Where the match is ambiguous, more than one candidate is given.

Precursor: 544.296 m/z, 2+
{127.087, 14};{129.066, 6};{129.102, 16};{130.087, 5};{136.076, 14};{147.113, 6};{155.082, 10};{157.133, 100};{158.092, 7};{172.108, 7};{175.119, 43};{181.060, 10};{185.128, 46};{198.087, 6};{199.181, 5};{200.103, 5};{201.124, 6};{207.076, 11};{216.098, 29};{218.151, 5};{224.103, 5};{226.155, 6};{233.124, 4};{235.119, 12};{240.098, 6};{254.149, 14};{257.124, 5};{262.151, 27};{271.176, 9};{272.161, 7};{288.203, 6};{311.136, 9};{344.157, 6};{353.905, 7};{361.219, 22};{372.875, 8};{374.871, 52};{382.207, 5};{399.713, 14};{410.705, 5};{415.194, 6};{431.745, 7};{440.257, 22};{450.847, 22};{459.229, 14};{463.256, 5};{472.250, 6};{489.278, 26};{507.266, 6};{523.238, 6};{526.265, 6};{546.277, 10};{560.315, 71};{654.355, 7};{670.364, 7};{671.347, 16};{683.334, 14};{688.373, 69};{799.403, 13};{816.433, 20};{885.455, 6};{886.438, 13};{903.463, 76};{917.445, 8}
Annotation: {"y1 +R": 175.119, "y2 +S": 262.151, "y3 +V": 361.219, "y4 +Q": 489.278, "y5 +A": 560.315, "y6 +Q": 688.373, "y7 +Q": 816.433, "y8 +S": 903.463, "b2 +AL": 185.128, "b3 +S": 272.161, "y1-NH3": 158.092, "y4-NH3": 472.250, "y6-H2O": 670.364, "y6-NH3": 671.347, "y7-NH3": 799.403, "y7-H2O 2+": 399.713, "y8-H2O": 885.455, "y8-NH3": 886.438, "b3-H2O": 254.149, "b4-H2O": 382.207, "a2": 157.133, "internal-QA-CO": 172.108, "internal-SQ-H2O": 198.087, "internal-QA": 200.103, "internal-LS": 201.124, "internal-SQ": 216.098, "internal-QQ": 257.124, "internal-SQQ": 344.157, "internal-SQQA": 415.194}
Likeliest peptide: ALSQQAQVSR (confidence 99%)
Formula: C44H78N16O16
Matched intensity: 66%
Backbone bonds with an ion: 8 of 9

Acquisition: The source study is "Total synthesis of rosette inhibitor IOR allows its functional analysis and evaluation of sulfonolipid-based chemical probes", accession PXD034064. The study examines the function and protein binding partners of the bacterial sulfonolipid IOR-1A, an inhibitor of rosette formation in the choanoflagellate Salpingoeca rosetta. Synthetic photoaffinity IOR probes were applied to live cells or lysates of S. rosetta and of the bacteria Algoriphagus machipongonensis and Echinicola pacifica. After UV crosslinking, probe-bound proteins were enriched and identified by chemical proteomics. enzyme=trypsin.